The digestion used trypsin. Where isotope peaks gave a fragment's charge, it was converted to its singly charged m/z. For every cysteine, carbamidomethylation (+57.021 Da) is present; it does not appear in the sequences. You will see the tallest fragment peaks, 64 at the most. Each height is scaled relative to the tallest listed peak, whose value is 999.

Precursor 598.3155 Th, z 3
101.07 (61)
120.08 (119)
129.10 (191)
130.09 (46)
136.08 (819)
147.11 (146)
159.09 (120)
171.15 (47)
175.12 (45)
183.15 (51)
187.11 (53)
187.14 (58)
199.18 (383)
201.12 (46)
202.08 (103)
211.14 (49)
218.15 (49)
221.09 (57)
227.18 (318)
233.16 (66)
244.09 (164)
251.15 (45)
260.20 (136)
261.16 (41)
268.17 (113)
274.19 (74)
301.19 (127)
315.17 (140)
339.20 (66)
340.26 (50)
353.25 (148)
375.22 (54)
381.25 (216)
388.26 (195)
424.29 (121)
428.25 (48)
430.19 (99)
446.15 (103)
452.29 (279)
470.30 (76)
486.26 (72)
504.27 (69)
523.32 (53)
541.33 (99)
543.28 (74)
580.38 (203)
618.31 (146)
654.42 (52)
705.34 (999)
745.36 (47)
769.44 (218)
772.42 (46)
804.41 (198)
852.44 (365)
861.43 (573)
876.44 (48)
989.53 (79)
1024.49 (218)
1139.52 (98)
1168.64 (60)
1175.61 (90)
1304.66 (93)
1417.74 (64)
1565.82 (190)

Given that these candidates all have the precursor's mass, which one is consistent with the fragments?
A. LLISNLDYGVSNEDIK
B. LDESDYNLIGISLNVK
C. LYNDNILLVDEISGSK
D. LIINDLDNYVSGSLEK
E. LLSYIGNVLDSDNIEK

LLISNLDYGVSNEDIK, listed as A.

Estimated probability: 99%
Peak annotations:
m/z 129.10: y1-H2O
m/z 130.09: y1-NH3
m/z 136.08: imm(Y)
m/z 147.11: y1
m/z 187.11: internal VS
m/z 199.18: a2
m/z 201.12: internal IS
m/z 202.08: internal SN
m/z 221.09: internal YG
m/z 227.18: b2
m/z 244.09: internal NE
m/z 260.20: y2
m/z 315.17: internal ISN
m/z 340.26: b3
m/z 375.22: y3
m/z 428.25: internal LISN
m/z 430.19: internal SNLD
m/z 446.15: internal SNED
m/z 504.27: y4
m/z 523.32: b5-H2O
m/z 541.33: b5
m/z 618.31: y5
m/z 654.42: b6
m/z 705.34: y6
m/z 769.44: b7
m/z 804.41: y7
m/z 861.43: y8
m/z 989.53: b9
m/z 1024.49: y9
m/z 1139.52: y10